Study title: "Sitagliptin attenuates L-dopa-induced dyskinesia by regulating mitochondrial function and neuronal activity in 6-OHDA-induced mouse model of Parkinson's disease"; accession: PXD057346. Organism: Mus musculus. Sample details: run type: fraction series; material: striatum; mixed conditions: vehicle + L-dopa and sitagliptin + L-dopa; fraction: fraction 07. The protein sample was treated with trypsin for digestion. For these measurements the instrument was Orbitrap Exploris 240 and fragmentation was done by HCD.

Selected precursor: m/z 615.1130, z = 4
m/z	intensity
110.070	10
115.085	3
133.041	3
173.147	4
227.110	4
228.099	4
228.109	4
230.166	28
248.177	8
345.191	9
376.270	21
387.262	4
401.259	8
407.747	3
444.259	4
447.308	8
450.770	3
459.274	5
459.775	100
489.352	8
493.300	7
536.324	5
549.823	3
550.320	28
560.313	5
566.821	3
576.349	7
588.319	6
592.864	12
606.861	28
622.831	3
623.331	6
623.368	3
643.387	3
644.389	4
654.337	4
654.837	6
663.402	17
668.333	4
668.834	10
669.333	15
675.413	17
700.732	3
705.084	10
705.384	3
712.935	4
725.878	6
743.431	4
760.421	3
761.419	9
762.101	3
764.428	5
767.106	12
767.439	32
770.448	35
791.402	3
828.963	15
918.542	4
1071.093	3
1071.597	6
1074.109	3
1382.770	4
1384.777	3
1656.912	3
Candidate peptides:
1. [TMT6plex]-DVK[TMT6plex]PSNILVN[Deamidated]SRGEIK[TMT6plex] | 99%
Mods: a TMT 6/10/11-plex tag on the N-terminus, a TMT 6/10/11-plex tag on K3, deamidation on N10 and a TMT 6/10/11-plex tag on K16; Monoisotopic mass: 2456.4571 Da; Matched intensity: 59%; Bond coverage: 12 of 15; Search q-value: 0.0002
What each peak is: [(376.270, "y1"), (489.352, "y2"), (675.413, "y4"), (918.542, "y6"), (459.775, "y6 2+"), (566.821, "y8 2+"), (623.368, "y9 2+"), (1656.912, "y13"), (828.963, "y13 2+"), (705.084, "y15 3+"), (345.191, "b1"), (444.259, "b2"), (401.259, "b3 2+"), (493.300, "b5 2+"), (550.320, "b6 2+"), (606.861, "b7 2+"), (663.402, "b8 2+"), (712.935, "b9 2+"), (770.448, "b10 2+"), (407.747, "y5-NH3 2+"), (450.770, "y6-H2O 2+"), (230.166, "intact tag")]